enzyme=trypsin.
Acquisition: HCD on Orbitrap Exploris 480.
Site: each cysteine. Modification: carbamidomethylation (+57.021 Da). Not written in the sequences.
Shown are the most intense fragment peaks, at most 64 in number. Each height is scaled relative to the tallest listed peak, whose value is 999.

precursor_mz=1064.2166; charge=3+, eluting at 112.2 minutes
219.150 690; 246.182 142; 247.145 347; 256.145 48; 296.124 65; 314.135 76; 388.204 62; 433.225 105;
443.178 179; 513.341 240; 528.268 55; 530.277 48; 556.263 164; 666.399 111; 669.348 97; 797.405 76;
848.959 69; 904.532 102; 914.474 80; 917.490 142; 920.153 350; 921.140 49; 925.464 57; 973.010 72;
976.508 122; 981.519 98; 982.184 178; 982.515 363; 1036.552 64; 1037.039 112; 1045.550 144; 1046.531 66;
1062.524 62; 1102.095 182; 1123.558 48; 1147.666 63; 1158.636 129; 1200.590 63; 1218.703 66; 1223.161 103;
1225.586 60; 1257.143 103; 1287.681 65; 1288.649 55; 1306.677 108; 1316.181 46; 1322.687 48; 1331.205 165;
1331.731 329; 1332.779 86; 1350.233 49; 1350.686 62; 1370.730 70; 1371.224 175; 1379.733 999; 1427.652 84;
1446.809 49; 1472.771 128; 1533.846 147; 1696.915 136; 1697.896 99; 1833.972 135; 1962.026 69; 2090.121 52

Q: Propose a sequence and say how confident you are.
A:
1. FVWPSEELLQQHYSDLASRPFFPGLVK [99%]

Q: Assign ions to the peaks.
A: y2 246.182, y5 513.341, y8 904.532, y10 1147.666, y11 1218.703, y12++ 666.399, y13 1446.809, y14 1533.846, y15 1696.915, y15++ 848.959, y16 1833.972, y16++ 917.490, y17 1962.026, y17++ 981.519, y18++ 1045.550, y19++ 1102.095, y20++ 1158.636, y21++ 1223.161, y22++ 1287.681, y23++ 1331.205, y24++ 1379.733, y24+++ 920.153, y25++ 1472.771, b2 247.145, b3 433.225, b4 530.277, y17-NH3++ 973.010, y18-H2O++ 1036.552, y18-NH3++ 1037.039, y23-NH3++ 1322.687, y24-H2O++ 1370.730, a2 219.150, internal PSE-H2O 296.124, internal PSE 314.135, internal PSEE 443.178, internal PSEEL 556.263, internal PSEELL 669.348, y24-H2O++ isotope 1371.224